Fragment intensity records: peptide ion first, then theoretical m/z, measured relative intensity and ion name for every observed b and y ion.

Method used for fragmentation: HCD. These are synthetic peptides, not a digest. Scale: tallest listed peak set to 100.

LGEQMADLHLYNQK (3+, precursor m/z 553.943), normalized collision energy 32
773.870|100 = y13^2
616.808|83 = y10^2
171.113|66 = b2
665.362|65 = y5
551.288|63 = y9^2
552.278|51 = y4
802.421|49 = y6
1101.569|45 = y9
458.256|44 = y7^2
147.113|38 = y1
1030.532|35 = y8
389.214|35 = y3
401.714|32 = y6^2
915.505|27 = y7
745.359|26 = y12^2
1232.609|24 = y10
515.769|24 = y8^2
680.838|21 = y11^2
300.155|19 = b3
275.171|17 = y2
995.461|13 = b9
428.214|9 = b4
498.234|5 = b9^2

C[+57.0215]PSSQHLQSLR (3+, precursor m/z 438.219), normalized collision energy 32
503.294|100 = y4
616.378|99 = y5
528.283|81 = y9^2
753.437|52 = y6
377.222|52 = y6^2
375.235|46 = y3
576.810|45 = y10^2
175.119|43 = y1
484.767|34 = y8^2
1055.559|12 = y9
968.527|11 = y8
881.495|6 = y7
441.251|6 = y7^2
560.213|5 = b5
345.123|5 = b3
258.091|4 = b2
349.140|4 = b6^2

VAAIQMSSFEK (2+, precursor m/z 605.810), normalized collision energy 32
242.150|100 = b3
171.113|88 = b2
856.387|60 = y7
728.328|48 = y6
597.288|40 = y5
1040.508|39 = y9
147.113|28 = y1
969.471|27 = y8
510.256|15 = y4
1111.545|15 = y10
355.234|11 = b4
423.224|10 = y3
428.697|6 = y7^2
485.239|6 = y8^2
276.155|5 = y2
614.333|4 = b6
556.276|3 = y10^2

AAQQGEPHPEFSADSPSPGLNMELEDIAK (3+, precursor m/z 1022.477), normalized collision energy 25
665.340|100 = y12^2
757.382|58 = y14^2
1329.672|45 = y12
1552.666|22 = b15
1062.514|21 = y9
868.879|18 = b17^2
776.837|17 = b15^2
1513.757|17 = y14
1736.751|13 = b17
1241.084|13 = y23^2
1334.116|12 = y25^2
800.898|10 = y15^2
819.374|10 = b8
1416.704|9 = y13
733.321|9 = b14^2
948.471|8 = y8
817.430|8 = y7
585.263|8 = b6
1175.598|8 = y10
1232.619|7 = y11
688.388|7 = y6
271.140|7 = b3
446.261|6 = y4
1398.145|6 = y26^2
1465.634|5 = b14
218.150|5 = y2
1600.789|5 = y15
147.113|5 = y1
575.304|4 = y5
331.234|4 = y3
1059.480|4 = b21^2
708.856|4 = y13^2
945.916|4 = b19^2
143.081|4 = b2
825.363|4 = b16^2
1279.570|3 = b12
399.199|3 = b4

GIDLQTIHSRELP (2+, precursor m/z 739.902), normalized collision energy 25
682.370|100 = b12^2
625.828|28 = b11^2
738.389|13 = y6
952.521|10 = y8
116.071|8 = y1
597.336|8 = y10^2
654.849|7 = y11^2
286.140|7 = b3
601.330|7 = y5
1080.580|5 = y9
851.473|4 = y7
965.505|3 = b9
878.473|3 = b8
628.330|3 = b6
540.793|2 = y9^2
229.155|2 = y2